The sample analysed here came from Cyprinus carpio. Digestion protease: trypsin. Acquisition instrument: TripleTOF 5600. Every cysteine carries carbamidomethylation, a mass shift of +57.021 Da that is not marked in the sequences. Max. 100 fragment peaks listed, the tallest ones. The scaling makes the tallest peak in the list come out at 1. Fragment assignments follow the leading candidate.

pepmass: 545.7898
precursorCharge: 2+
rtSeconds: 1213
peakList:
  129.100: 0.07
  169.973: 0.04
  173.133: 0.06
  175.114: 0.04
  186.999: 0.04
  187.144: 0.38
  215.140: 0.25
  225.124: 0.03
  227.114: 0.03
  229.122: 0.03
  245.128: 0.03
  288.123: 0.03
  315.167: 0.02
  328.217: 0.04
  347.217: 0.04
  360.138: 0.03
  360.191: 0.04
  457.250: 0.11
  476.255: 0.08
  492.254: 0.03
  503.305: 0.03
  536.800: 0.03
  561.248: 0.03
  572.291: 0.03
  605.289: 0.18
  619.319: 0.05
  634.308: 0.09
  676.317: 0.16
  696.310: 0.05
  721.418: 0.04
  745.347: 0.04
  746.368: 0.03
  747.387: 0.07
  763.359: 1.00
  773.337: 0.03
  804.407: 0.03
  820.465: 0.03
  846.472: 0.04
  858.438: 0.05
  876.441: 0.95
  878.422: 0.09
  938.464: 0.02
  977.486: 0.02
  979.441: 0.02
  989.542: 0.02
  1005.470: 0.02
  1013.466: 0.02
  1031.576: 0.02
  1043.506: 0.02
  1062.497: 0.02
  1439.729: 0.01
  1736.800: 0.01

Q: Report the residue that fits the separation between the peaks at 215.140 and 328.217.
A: That is a gap of 113.077, so it matches leucine or isoleucine (L/I) (residue mass 113.084).

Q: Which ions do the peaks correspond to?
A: {"a(2)": 187.144, "b(2)": 215.140, "b(3)": 328.217, "EET internal": 360.138, "y(4)": 476.255, "y(5)": 605.289, "y(6)": 676.317, "y(7)-18": 745.347, "y(7)": 763.359, "y(8)-18": 858.438, "y(8)": 876.441, "y(9)": 989.542}

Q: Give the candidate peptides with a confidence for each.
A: {"TLLSAEETAR": "99%"}